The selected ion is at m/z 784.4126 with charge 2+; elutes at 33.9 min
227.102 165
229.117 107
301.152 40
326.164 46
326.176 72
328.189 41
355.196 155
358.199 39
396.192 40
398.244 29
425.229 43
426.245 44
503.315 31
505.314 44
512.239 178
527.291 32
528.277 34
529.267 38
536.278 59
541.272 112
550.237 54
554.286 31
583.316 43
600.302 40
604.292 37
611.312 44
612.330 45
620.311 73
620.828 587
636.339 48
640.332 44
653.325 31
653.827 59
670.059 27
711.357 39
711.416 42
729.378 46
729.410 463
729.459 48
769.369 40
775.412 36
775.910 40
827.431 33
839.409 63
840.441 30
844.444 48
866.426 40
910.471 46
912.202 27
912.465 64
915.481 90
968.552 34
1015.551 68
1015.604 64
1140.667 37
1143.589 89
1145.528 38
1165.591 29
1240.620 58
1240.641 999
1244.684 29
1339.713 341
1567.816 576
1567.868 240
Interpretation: LDVPEVADPEKLDK (99%)
PTMs: none
Bond coverage: 9 of 13
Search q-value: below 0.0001
From protein: Ribosomal RNA small subunit methyltransferase E (CCNA_03528, A0A0H3CF65)
Protein positions: 136-149
Organism: Caulobacter vibrioides
Precursor neutral mass: 1566.811 Da
Assignments:
ion	m/z
int(PE)	227.102
b2	229.117
b3	328.189
int(PEK)	355.196
y3-NH3	358.199
y4	503.315
int(PEVAD)	512.239
b5-H2O	536.278
b5	554.286
y11 2+	620.828
b13 2+	711.357
y6-H2O	711.416
y6	729.410
prec-H2O 2+	775.412
prec-NH3 2+	775.910
y7-NH3	827.431
b8	839.409
y7	844.444
y8	915.481
y10	1143.589
y11	1240.641
y12	1339.713
prec	1567.816

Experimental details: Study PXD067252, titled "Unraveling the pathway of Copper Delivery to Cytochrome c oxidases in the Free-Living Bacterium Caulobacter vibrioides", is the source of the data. Origin (species): Caulobacter vibrioides NA1000. Conditions of this sample: strain: NA1000; material: whole cells. Proteins were proteolysed with trypsin. The mass spectrometer was timsTOF Pro.